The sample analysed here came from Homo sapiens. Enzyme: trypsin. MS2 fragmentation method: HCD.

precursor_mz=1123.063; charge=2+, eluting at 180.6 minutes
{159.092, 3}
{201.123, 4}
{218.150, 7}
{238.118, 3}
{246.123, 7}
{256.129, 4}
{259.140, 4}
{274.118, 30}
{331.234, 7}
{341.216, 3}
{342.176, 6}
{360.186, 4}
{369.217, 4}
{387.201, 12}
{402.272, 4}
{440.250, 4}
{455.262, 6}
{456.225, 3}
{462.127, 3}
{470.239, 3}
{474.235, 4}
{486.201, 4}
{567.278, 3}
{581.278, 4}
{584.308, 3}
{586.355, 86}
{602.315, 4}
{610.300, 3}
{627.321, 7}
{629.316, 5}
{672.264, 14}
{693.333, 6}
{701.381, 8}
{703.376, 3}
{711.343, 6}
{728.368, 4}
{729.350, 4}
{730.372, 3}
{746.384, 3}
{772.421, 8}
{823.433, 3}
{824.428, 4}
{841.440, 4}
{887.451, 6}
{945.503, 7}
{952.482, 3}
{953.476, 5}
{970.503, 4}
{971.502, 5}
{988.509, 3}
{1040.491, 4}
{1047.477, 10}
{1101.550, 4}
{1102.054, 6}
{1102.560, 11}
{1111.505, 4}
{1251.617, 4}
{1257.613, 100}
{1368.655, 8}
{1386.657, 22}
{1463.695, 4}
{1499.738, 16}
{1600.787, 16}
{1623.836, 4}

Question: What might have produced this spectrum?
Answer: SWLSK[Carbamyl]TLEPIC[Carbamidomethyl]DADPSALAK (confident, 99%)

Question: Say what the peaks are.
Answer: 159.092 immonium W; 201.123 y2-NH3; 218.150 y2; 238.118 internal-PSA-H2O; 246.123 a2; 256.129 internal-PSA; 259.140 internal-SK[Carbamyl]; 274.118 b2; 331.234 y3; 342.176 internal-SK[Carbamyl]T-H2O; 360.186 internal-SK[Carbamyl]T; 387.201 b3; 402.272 y4; 440.250 internal-PSALA; 456.225 b4-H2O; 462.127 internal-C[Carbamidomethyl]DAD; 474.235 b4; 486.201 internal-PIC[Carbamidomethyl]D; 586.355 y6; 627.321 b5-H2O; 629.316 y12++; 672.264 internal-PIC[Carbamidomethyl]DAD; 701.381 y7; 728.368 b6-H2O; 729.350 b6-NH3; 746.384 b6; 772.421 y8; 887.451 y9; 970.503 b8-H2O; 971.502 b8-H2O M+1; 988.509 b8; 1047.477 y10; 1257.613 y12; 1368.655 y13-H2O; 1386.657 y13; 1499.738 y14; 1600.787 y15

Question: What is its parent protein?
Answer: RNA-binding protein 26 (RBM26, Q5T8P6), residues 15 to 34.

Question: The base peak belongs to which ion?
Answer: m/z 1257.613, ion y12, the last 12 residues (PICDADPSALAK), charge 1+.